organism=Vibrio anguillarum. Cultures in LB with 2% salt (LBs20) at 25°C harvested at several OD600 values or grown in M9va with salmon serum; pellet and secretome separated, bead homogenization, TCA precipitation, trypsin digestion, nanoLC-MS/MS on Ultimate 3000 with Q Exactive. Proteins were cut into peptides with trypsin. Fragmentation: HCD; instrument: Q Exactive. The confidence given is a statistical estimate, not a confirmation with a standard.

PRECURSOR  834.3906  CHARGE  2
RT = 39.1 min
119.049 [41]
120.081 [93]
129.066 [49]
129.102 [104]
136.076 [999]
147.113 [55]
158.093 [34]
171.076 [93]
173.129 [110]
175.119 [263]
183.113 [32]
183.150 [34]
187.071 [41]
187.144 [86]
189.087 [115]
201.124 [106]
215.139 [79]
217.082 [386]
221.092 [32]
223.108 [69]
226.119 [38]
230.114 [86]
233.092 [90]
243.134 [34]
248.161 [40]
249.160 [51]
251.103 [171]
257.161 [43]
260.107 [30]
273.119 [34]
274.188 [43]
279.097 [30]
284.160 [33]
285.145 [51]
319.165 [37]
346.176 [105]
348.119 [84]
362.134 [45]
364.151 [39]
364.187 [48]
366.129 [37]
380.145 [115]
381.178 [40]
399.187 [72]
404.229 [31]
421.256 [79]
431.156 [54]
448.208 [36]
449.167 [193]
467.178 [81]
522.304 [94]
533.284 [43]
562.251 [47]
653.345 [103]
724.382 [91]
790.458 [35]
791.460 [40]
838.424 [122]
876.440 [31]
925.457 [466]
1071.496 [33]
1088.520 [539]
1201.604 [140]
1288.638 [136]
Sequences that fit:
- TDYSLYSNAMTFVR (99%)
Modified residues: none
Mass error: +0.3 ppm
Bonds covered: 12 of 13
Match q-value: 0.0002
From protein: Agmatinase (speB, A0A191W8A9)
Protein positions: 8-21
Taxon: Vibrio anguillarum
Neutral mass: 1666.767 Da
Marked peaks: y1+ 175.119; y2+ 274.188; y3+ 421.256; y4+ 522.304; y5+ 653.345; y6+ 724.382; y7+ 838.424; y8+ 925.457; y9+ 1088.520; y10+ 1201.604; y11+ 1288.638; b2+ 217.082; b3+ 380.145; b4+ 467.178; y1-NH3+ 158.093; y2-NH3+ 257.161; y3-NH3+ 404.229; y9-NH3+ 1071.496; b3-H2O+ 362.134; b4-H2O+ 449.167; b5-H2O+ 562.251; a2+ 189.087; SL-CO internal 173.129; SL-H2O internal 183.113; SL internal 201.124; YS-CO internal 223.108; YS-H2O internal 233.092; YS internal 251.103; SNA internal 273.119; DY internal 279.097; YSL-H2O internal 346.176; DYS-H2O internal 348.119; YSL internal 364.187; DYS internal 366.129; immonium F 120.081; immonium Y 136.076